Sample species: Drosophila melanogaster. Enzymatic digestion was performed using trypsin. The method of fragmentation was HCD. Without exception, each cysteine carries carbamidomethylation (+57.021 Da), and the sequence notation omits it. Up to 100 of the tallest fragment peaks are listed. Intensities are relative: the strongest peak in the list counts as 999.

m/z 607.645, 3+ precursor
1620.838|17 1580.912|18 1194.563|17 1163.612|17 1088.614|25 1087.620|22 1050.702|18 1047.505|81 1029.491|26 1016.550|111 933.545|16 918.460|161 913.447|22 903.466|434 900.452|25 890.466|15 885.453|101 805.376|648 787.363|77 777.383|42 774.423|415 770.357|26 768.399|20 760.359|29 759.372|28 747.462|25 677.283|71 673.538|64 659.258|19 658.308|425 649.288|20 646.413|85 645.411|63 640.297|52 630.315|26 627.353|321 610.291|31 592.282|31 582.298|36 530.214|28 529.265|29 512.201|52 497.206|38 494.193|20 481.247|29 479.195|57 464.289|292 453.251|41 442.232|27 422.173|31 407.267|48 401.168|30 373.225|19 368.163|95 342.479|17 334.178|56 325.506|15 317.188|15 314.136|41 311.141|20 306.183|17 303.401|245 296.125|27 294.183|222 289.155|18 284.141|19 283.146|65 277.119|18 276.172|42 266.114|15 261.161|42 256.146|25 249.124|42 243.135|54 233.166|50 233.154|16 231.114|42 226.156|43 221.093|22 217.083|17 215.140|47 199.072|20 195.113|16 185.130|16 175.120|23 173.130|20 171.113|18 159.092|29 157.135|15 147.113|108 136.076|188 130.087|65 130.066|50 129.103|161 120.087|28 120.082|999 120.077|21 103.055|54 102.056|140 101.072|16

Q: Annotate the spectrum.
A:
mz,ion
102.06,imm E
120.08,imm F
129.10,y1-H2O
130.09,y1-NH3
136.08,imm Y
147.11,y1
171.11,int GL
199.07,int TD-H2O
215.14,int LE-CO
217.08,int TD
221.09,int YG
226.16,b2
233.17,int FL-CO
243.14,int LE
249.12,int EF-CO
261.16,int FL
276.17,y2-H2O
277.12,int EF
283.15,int FY-CO
294.18,y2
296.13,int PTD-H2O
311.14,int FY
314.14,int PTD
334.18,int YGL
368.16,int FYG
401.17,int PTDS
407.27,y3
442.23,b4
464.29,y4
481.25,int FYGL
497.21,int EFYG
529.27,b5
530.21,int PTDSE
627.35,y5
630.32,a6
640.30,b6-H2O
658.31,b6
677.28,int PTDSEF
774.42,y6
777.38,a7
787.36,b7-H2O
805.38,b7
885.45,y7-H2O
890.47,a8
900.45,b8-H2O
903.47,y7
918.46,b8
1016.55,y8
1029.49,b9-H2O
1047.51,b9
1163.61,y9
1194.56,b10

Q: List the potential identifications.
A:
* KPTDSEFLEFYGLFK: confident

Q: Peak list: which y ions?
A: y1, y2, y3, y4, y5, y6, y7, y8 and y9.

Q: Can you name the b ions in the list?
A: b2, b4, b5, b6, b7, b8, b9 and b10.

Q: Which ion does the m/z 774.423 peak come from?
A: That's y6 at m/z 774.423, in other words the last 6 residues (FYGLFK), charge 1+.

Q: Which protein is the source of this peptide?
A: Acyl-CoA binding protein 4 (Acbp4, Q9VS20), residues 17 to 31.